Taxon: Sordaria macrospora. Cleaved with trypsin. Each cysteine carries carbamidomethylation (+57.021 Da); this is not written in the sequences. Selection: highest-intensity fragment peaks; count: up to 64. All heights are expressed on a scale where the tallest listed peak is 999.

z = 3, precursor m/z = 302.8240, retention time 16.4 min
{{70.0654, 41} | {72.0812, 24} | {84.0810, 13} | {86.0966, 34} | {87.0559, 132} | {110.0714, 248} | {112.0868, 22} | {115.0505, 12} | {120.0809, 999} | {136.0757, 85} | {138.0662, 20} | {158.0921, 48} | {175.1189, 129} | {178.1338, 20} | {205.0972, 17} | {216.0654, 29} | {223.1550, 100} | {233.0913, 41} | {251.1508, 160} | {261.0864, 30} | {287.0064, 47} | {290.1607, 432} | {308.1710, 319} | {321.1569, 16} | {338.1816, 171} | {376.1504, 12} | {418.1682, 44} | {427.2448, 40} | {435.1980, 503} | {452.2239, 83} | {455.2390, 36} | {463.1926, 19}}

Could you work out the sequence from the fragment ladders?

For precursor m/z 302.8240 and charge 3+: neutral mass 905.450 Da.

y series, reading in from the C-terminus, initial value water plus a proton (19.018):
y1 175.1189: +156.1011 = R
y2 338.1816: +163.0627 = Y
y3 452.2239: +114.0423 = N
From the final y ion to the whole peptide (MH+): 454.23 = residues left unassigned

b series, N-terminal end first, starting from the mass of a proton (1.007):
b2 251.1508: +250.1435 = perhaps H + L/I (order unknown)
b3 308.1710: +57.0202 = G
b4 455.2390: +147.0680 = F
From the last b ion to the whole peptide (MH+ - H2O): 433.21 = residues left unassigned

Putting the steps together: [gap 250.1435]GFNYR. This is not a full sequence.

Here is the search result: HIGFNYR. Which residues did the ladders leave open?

250.1435: HI, 250.143 by calculation
The whole peptide comes to 905.451 Da, against 905.450 measured.

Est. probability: 0.98
Peaks accounted for:
immonium F 120.0809
y3-NH3 435.1980
b3-H2O 290.1607
b3 308.1710
immonium H 110.0714
y2 338.1816
b2 251.1508
immonium N 87.0559
y1 175.1189
a2 223.1550
immonium Y 136.0757
y3 452.2239
y1-NH3 158.0921
a4 427.2448
b4 455.2390
immonium L/I 86.0966
immonium R-NH3 112.0868
int. GF 205.0972
y2-NH3 321.1569